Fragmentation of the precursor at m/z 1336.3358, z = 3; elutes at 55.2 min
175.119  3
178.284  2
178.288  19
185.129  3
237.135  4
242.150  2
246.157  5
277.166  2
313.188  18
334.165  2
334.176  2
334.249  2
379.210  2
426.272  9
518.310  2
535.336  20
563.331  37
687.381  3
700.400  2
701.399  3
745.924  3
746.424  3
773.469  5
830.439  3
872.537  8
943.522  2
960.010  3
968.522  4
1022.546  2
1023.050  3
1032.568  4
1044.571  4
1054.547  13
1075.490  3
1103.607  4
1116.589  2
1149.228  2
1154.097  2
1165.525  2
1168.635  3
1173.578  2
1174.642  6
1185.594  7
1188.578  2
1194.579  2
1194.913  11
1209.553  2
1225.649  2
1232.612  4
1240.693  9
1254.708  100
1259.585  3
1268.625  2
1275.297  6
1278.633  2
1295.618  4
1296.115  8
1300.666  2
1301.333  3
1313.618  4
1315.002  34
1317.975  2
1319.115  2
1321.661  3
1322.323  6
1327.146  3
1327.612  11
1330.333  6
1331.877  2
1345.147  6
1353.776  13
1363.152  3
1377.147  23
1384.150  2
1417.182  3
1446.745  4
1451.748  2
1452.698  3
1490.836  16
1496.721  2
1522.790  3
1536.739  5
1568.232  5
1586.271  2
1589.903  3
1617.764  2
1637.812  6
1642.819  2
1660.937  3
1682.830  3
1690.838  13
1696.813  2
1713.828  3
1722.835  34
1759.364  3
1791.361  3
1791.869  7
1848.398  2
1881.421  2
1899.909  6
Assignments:
m/z 175.119: y1
m/z 185.129: b2
m/z 237.135: int. VH
m/z 242.150: int. IQ
m/z 246.157: y2
m/z 313.188: b3
m/z 379.210: int. QLH
m/z 426.272: b4
m/z 535.336: a5
m/z 563.331: b5
m/z 687.381: y6
m/z 745.924: y13^2
m/z 746.424: y13^2 iso1
m/z 773.469: b7
m/z 830.439: y7
m/z 872.537: b8
m/z 943.522: y8
m/z 960.010: y17-17^2
m/z 968.522: y17^2
m/z 1022.546: y19-64^2
m/z 1023.050: y19-64^2 iso1
m/z 1032.568: b9
m/z 1044.571: y9
m/z 1054.547: y19^2
m/z 1103.607: b10
m/z 1165.525: b21-17^2
m/z 1174.642: b11
m/z 1185.594: y21^2
m/z 1209.553: b22^2
m/z 1254.708: y11
m/z 1278.633: y23^2
m/z 1315.002: prec-64^3
m/z 1327.146: y24-17^2
m/z 1327.612: b24^2
m/z 1330.333: prec-18^3
m/z 1353.776: y12
m/z 1377.147: b25^2
m/z 1417.182: y25^2
m/z 1451.748: b13
m/z 1452.698: y26^2
m/z 1490.836: y13
m/z 1522.790: b14
m/z 1568.232: y28^2
m/z 1589.903: y14
m/z 1617.764: y29^2
m/z 1637.812: b15
m/z 1660.937: y15
m/z 1690.838: y31-64^2
m/z 1713.828: y31-18^2
m/z 1722.835: y31^2
m/z 1759.364: y32-64^2
m/z 1791.361: y32^2
m/z 1791.869: y32^2 iso1
m/z 1881.421: b34^2
m/z 1899.909: b17
Candidates, best first:
- AIQLHPLVC[Carbamidomethyl]AAYNADFDGDQM[Oxidation]AVHVPLTLE[Methyl]AQLEAR (55%)
- AIQLHPLVC[Carbamidomethyl]AAYNADFDGDQM[Oxidation]AVHVPLTLEAQLE[Methyl]AR (30%)
- another sequence or form (15%)
Protein match: DNA-directed RNA polymerase subunit beta' (rpoC, P0A8T8) | Species: Escherichia coli | Precursor neutral mass: 4005.986 Da

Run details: Sample species: Escherichia coli. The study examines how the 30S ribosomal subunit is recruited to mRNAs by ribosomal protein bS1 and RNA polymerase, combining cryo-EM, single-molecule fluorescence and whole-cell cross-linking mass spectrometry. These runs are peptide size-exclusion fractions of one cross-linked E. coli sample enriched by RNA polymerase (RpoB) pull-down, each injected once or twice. Sample conditions: fraction: peptide SEC fraction 5. Digested with trypsin. Acquired on Orbitrap Fusion Lumos with HCD.